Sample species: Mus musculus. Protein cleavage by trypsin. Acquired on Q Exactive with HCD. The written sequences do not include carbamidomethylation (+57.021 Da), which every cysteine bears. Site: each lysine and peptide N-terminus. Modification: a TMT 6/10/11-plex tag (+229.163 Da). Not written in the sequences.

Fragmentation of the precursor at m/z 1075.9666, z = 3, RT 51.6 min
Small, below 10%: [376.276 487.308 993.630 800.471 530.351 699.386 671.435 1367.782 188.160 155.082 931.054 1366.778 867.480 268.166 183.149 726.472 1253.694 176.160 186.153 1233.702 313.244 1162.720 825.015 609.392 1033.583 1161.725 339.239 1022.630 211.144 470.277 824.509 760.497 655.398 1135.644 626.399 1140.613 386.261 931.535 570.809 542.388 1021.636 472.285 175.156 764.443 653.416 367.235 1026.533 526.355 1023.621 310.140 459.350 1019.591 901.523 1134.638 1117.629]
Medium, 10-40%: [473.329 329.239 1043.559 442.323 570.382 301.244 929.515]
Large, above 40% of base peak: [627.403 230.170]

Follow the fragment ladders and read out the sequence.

For the precursor at m/z 1075.9666 in charge state 3+, the neutral mass is 3224.878 Da.

The y series is read from the C-terminus and starts from water plus a proton (19.018):
y1 376.276: +357.258 = K(+229.16)
y2 473.329: +97.053 = P
y3 530.351: +57.022 = G
y4 627.403: +97.052 = P
y5 726.472: +99.069 = V
y? 993.630: +267.158 = unidentified residues
y? 1161.725: +168.095 = perhaps A + P (order unknown)
Remaining mass between the last y ion and MH+: 2064.16 = unidentified residues

Series: b; read from: N-terminus; start: a proton (1.007):
b1 329.239: +328.232 = V with the terminal +229.16
b2 442.323: +113.084 = L/I
b3 570.382: +128.059 = Q
b4 671.435: +101.053 = T
b5 800.471: +129.036 = E
b6 929.515: +129.044 = E
b7 1043.559: +114.044 = N
b8 1140.613: +97.054 = P
b9 1253.694: +113.081 = L/I
b10 1366.778: +113.084 = L/I

b 1366.778 plus y 1161.725 differs from the neutral mass plus two protons by 698.39 = unidentified residues

Putting the steps together: VLQTEENPLL{698.39}{168.095}{267.158}VPGPK. This is not a full sequence. Any L could be I.

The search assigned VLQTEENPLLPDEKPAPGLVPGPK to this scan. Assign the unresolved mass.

PDEK[TMT6plex] accounts for the 698.39 gap (calc. 698.380).
PA accounts for the 168.095 gap (calc. 168.090).
PGL accounts for the 267.158 gap (calc. 267.158).
Calculated mass 3224.863 Da; observed 3224.878 Da.

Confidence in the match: very strong
Fragment annotation: y1 at 376.276 | y2 at 473.329 | y3 at 530.351 | y4 at 627.403 | y5 at 726.472 | y8 at 993.630 | y10 at 1161.725 | y12(2+) at 824.509 | b1 at 329.239 | b2 at 442.323 | b3 at 570.382 | b4 at 671.435 | b5 at 800.471 | b6 at 929.515 | b7 at 1043.559 | b8 at 1140.613 | b9 at 1253.694 | b10 at 1366.778 | y4-18 at 609.392 | b4-18 at 653.416 | b7-17 at 1026.533 | a1 at 301.244 | a3 at 542.388 | a6 at 901.523 | PG internal at 155.082 | PL-28 internal at 183.149 | PL internal at 211.144 | PGL internal at 268.166 | PGLV internal at 367.235 | EK internal at 487.308 | KPA internal at 526.355 | EKPA internal at 655.398 | PDEK internal at 699.386 | PDEKPA internal at 867.480 | cleaved tag at 230.170 | y12(2+) M+1 at 825.015 | y10 M+1 at 1162.720 | b10 M+1 at 1367.782